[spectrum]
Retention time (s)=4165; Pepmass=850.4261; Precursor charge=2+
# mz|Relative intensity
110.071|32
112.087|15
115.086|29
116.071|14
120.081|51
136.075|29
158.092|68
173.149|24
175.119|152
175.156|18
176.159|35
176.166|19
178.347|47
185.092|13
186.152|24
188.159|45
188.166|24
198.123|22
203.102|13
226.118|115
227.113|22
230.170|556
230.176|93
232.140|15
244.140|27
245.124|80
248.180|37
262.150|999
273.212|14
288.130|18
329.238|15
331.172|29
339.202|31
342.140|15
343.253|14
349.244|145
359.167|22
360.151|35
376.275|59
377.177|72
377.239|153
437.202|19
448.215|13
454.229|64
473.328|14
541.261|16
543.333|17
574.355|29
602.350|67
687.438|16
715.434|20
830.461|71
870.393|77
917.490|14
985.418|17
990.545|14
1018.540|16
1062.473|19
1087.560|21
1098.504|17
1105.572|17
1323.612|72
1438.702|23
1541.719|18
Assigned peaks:
112.087 imm R-17
120.081 imm F
158.092 y1-17
175.119 y1
198.123 internal PQ-28
226.118 internal PQ
230.170 intact tag
244.140 y2-18
245.124 y2-17
262.150 y2
339.202 internal PQL
349.244 a1
359.167 y3-18
360.151 y3-17
377.177 y3
377.239 b1
448.215 y4
454.229 internal PQLD
541.261 internal PQLDS
574.355 a3
602.350 b3
687.438 a4
715.434 b4
830.461 b5
870.393 y8
917.490 b6
985.418 y9
990.545 a7
1018.540 b7
1087.560 b8-18
1098.504 y10
1105.572 b8
1323.612 y12
1438.702 b11
Assignment: (tmt)-FPQLDSTSFAN(deam)SR, probability 0.99
PTMs: a TMT 6/10/11-plex tag on the N-terminus and deamidation on N11
Molecular formula: C72[13C]4H115N18[15N]O25
Protein match: Fatty acid synthase (FASN, P49327)
Location: 1712-1724
Organism: Homo sapiens
Residues the ladder does not order: P2-Q3

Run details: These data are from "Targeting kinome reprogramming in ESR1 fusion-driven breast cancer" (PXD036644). Organisms in this study: Homo sapiens and Mus musculus. The sample: material: patient-derived xenograft tumor; clinical group: ER-positive breast cancer; fraction: 05. Peptides were generated by digestion with trypsin. Fragmentation was carried out by HCD, with LTQ Orbitrap as the instrument.